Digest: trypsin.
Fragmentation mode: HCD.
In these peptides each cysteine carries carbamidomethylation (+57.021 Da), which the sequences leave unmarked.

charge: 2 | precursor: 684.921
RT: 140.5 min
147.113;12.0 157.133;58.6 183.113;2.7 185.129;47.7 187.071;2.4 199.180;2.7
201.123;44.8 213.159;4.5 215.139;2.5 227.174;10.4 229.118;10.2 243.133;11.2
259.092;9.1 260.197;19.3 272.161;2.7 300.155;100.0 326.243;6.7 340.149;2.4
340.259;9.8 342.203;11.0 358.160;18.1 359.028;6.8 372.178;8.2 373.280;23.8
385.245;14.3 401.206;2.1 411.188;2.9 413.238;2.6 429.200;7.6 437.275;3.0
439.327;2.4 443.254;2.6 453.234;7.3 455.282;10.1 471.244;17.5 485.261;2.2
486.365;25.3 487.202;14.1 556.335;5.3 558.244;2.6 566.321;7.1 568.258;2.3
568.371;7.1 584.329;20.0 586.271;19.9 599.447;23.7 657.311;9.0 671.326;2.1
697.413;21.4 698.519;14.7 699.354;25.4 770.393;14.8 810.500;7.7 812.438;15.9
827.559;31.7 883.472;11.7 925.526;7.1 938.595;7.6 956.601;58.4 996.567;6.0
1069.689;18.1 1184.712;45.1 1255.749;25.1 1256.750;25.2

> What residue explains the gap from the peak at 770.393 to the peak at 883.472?
The interval measures 113.079 and matches leucine or isoleucine (L/I), residue mass 113.084.

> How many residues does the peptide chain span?
A total of 12 residues.

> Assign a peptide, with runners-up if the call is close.
IADIEEVLLLLK
Reliability: very strong

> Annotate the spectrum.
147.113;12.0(y1) 157.133;58.6(a2) 183.113;2.7(?) 185.129;47.7(b2) 187.071;2.4(int. AD) 199.180;2.7(int. LL-CO)
201.123;44.8(int. DI-CO) 213.159;4.5(int. VL) 215.139;2.5(int. IE-CO) 227.174;10.4(int. LL) 229.118;10.2(int. DI) 243.133;11.2(int. IE)
259.092;9.1(int. EE) 260.197;19.3(y2) 272.161;2.7(a3) 300.155;100.0(b3) 326.243;6.7(int. VLL) 340.149;2.4(int. DIE-H2O)
340.259;9.8(int. LLL) 342.203;11.0(int. EVL) 358.160;18.1(int. DIE) 359.028;6.8(?) 372.178;8.2(int. IEE) 373.280;23.8(y3)
385.245;14.3(a4) 401.206;2.1(?) 411.188;2.9(?) 413.238;2.6(b4) 429.200;7.6(int. ADIE) 437.275;3.0(?)
439.327;2.4(int. VLLL) 443.254;2.6(?) 453.234;7.3(?) 455.282;10.1(?) 471.244;17.5(int. IEEV) 485.261;2.2(?)
486.365;25.3(y4) 487.202;14.1(int. DIEE) 556.335;5.3(?) 558.244;2.6(?) 566.321;7.1(?) 568.258;2.3(?)
568.371;7.1(?) 584.329;20.0(?) 586.271;19.9(?) 599.447;23.7(y5) 657.311;9.0(?) 671.326;2.1(b6)
697.413;21.4(?) 698.519;14.7(y6) 699.354;25.4(?) 770.393;14.8(b7) 810.500;7.7(?) 812.438;15.9(?)
827.559;31.7(y7) 883.472;11.7(b8) 925.526;7.1(?) 938.595;7.6(y8-H2O) 956.601;58.4(y8) 996.567;6.0(b9)
1069.689;18.1(y9) 1184.712;45.1(y10) 1255.749;25.1(y11) 1256.750;25.2(y11 M+1)

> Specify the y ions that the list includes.
y1, y2, y3, y4, y5, y6, y7, y8, y9, y10 and y11.

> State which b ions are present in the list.
b2, b3, b4, b6, b7, b8 and b9.